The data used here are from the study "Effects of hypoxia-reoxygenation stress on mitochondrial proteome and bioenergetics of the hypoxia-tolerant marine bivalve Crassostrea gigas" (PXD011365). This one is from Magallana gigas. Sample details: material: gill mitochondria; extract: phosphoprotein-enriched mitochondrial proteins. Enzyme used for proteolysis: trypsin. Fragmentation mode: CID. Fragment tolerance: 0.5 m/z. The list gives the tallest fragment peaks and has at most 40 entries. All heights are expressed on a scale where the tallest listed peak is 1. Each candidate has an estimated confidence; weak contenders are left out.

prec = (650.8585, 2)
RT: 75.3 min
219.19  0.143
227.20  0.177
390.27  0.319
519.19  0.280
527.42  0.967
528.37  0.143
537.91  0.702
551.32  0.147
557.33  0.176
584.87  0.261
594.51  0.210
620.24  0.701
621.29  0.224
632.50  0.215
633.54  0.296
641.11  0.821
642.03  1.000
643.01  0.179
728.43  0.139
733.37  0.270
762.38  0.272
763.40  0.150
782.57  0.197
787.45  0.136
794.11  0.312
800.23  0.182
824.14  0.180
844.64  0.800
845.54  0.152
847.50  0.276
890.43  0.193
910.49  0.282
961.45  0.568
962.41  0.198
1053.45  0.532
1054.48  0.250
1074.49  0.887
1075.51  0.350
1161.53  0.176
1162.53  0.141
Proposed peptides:
1) IILNNLTDQEK 99%
Mods: none
Chemical formula: C56H97N15O20
Precursor mass error: -0.8 ppm
Matched intensity: 45%
Backbone bonds with an ion: 7 of 10
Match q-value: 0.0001
Protein match: Uncharacterized protein (A0A8W8MCQ1)
Location: 226-236
Organism: Magallana gigas
Matched peaks:
519.19 → y4
620.24 → y5
733.37 → y6
847.50 → y7
961.45 → y8
1074.49 → y9
537.91 → y9^2+
594.51 → y10^2+
227.20 → b2
782.57 → b7
551.32 → b5-NH3
642.03 → precursor-H2O^2+
621.29 → y5 M+1
962.41 → y8 M+1
1075.51 → y9 M+1